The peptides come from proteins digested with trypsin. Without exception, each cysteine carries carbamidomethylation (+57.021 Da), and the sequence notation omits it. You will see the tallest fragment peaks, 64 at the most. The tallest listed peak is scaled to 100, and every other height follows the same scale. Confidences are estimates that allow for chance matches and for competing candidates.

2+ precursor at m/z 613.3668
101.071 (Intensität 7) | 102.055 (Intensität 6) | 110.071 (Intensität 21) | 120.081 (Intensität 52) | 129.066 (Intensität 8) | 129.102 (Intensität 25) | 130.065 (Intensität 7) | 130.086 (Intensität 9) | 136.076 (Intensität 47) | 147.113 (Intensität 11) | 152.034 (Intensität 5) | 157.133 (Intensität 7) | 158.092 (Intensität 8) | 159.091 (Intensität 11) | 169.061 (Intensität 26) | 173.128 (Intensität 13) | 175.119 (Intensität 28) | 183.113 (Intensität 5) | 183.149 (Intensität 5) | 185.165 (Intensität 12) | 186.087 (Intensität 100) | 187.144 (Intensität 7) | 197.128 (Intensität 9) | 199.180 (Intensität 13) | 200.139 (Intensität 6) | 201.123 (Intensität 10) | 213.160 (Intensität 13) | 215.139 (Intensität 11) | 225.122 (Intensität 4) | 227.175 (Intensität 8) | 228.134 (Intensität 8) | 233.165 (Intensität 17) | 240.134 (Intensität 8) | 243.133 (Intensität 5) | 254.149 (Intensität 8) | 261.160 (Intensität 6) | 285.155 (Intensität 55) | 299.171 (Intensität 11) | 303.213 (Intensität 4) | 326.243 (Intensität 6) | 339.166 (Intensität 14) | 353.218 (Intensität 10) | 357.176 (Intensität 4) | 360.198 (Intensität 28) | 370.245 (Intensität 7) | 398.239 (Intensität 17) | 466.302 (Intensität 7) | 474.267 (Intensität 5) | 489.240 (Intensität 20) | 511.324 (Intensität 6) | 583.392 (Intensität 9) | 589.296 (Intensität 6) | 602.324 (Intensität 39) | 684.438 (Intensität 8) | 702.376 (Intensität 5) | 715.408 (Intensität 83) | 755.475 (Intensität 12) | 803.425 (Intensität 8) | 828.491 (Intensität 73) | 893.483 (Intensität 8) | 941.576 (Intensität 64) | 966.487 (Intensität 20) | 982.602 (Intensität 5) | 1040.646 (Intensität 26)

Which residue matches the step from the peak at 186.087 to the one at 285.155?
Measured gap 99.068 versus residue mass 99.068: a match to valine (V).

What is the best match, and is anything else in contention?
#1 GQVLILLEGQR (very high, 99%)

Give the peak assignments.
101.071  immonium Q
102.055  immonium E
158.092  a2
169.061  b2-NH3
175.119  y1
185.165  internal VL-CO
186.087  b2
199.180  internal LI-CO
200.139  internal QV-CO
213.160  internal VL
215.139  internal LE-CO
225.122  internal LE-H2O
227.175  internal LI
228.134  internal QV
243.133  internal LE
285.155  b3
326.243  internal VLI
360.198  y3
370.245  a4
398.239  b4
489.240  y4
511.324  b5
602.324  y5
715.408  y6
828.491  y7
941.576  y8
1040.646  y9

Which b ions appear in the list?
b2, b3, b4 and b5.

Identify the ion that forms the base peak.
That peak, m/z 186.087, is b2: the first 2 residues (GQ), charge 1+.

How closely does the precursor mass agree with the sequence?
Referenced to the computed m/z of 613.3668, the error is 0.0 ppm.

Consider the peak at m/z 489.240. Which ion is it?
The annotation at m/z 489.240 is y4, which stands for the last 4 residues (EGQR), charge 1+.